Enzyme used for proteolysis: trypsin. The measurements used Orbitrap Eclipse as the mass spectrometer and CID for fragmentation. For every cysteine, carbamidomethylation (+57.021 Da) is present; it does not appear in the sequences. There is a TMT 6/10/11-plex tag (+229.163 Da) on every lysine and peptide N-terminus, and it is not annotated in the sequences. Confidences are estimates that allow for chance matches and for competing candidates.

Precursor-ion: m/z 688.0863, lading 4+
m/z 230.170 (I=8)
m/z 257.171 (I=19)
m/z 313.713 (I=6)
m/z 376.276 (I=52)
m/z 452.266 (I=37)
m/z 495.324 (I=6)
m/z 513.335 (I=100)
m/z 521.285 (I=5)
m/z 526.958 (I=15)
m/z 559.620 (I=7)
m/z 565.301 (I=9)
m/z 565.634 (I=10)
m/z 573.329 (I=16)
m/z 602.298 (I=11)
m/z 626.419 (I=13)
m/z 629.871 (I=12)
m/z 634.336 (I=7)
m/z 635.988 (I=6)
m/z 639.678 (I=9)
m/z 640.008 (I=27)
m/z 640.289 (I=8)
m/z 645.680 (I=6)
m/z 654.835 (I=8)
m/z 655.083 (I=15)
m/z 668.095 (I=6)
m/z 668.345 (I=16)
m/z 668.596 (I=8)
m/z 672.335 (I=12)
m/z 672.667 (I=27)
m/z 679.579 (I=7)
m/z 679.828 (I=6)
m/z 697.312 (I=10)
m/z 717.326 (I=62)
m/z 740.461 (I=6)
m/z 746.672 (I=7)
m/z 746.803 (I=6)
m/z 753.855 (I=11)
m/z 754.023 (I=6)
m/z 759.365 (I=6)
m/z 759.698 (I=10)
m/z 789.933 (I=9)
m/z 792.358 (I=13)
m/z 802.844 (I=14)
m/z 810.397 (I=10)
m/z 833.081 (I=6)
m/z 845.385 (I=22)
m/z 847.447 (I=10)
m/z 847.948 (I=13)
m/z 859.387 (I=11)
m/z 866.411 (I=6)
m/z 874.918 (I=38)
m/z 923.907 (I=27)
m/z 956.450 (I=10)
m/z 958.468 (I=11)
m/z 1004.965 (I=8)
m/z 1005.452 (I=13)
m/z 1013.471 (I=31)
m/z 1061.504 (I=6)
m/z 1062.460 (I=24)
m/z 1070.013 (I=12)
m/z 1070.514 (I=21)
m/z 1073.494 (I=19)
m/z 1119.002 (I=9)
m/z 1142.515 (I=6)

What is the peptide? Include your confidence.
1) ENEDQLDS(ph)HNILEYNIHK [high, 99%]

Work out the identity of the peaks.
- cleaved tag, 230.170
- y2^2, 257.171
- y3^2, 313.713
- y1, 376.276
- y5^2, 452.266
- y2-H2O, 495.324
- y2, 513.335
- y11^3, 559.620
- y7^2, 573.329
- b3, 602.298
- y3, 626.419
- y8^2, 629.871
- b9-H3PO4^2, 640.289
- b10-H3PO4^2, 697.312
- b4, 717.326
- y4, 740.461
- b11-H3PO4^2, 753.855
- y16^3, 759.698
- y11-H3PO4^2, 789.933
- b11^2, 802.844
- b12-H3PO4^2, 810.397
- b5, 845.385
- y12-H3PO4^2, 847.447
- y12-H3PO4^2+i, 847.948
- b12^2, 859.387
- b13-H3PO4^2, 874.918
- b13^2, 923.907
- b14-H3PO4^2, 956.450
- b6, 958.468
- b15-H3PO4^2, 1013.471
- b15^2, 1062.460
- b16-H3PO4^2, 1070.013
- b16-H3PO4^2+i, 1070.514
- b7, 1073.494
- b16^2, 1119.002
- b8-H3PO4, 1142.515

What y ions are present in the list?
y1, y2, y3, y4, y5, y7, y8, y11 and y16.